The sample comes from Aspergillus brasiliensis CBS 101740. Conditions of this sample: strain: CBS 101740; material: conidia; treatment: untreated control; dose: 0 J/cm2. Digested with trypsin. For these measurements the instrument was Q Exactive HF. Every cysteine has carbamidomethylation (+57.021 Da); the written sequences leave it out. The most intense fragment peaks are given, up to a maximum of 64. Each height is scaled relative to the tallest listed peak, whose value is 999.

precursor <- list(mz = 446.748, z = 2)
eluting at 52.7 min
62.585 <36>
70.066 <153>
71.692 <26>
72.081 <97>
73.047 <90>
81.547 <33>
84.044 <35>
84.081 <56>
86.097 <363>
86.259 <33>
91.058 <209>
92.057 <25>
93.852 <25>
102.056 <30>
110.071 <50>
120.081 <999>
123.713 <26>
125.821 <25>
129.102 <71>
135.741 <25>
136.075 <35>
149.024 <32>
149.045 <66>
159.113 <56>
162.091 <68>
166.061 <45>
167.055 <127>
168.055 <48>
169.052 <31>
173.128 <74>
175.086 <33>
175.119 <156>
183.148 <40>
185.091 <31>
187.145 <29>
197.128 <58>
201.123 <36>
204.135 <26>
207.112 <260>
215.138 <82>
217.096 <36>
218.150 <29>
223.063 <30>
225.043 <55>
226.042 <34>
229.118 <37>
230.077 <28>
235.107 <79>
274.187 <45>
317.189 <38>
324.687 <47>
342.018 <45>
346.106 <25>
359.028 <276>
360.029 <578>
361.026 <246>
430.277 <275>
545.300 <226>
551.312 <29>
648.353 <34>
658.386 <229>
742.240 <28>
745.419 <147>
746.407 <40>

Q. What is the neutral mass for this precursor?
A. Take the m/z, subtract 1.00728, multiply what remains by 2, and you get 891.481 Da.

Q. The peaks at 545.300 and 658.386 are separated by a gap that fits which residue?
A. gap=113.086; residue=leucine or isoleucine (L/I); residue mass=113.084

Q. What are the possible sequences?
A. FSLDLAAR
Confidence in the match: 0.99

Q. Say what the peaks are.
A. 86.097 -> immonium L/I | 120.081 -> immonium F | 173.128 -> int. SL-CO | 175.119 -> y1 | 201.123 -> int. SL | 207.112 -> a2 | 217.096 -> b2-H2O | 229.118 -> int. LD | 235.107 -> b2 | 317.189 -> y3 | 430.277 -> y4 | 545.300 -> y5 | 658.386 -> y6 | 745.419 -> y7

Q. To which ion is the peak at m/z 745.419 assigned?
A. At m/z 745.419 the ion is y7, which denotes the last 7 residues (SLDLAAR), charge 1+.

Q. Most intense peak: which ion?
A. m/z 120.081: immonium F, the immonium ion of phenylalanine.

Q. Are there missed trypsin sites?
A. None.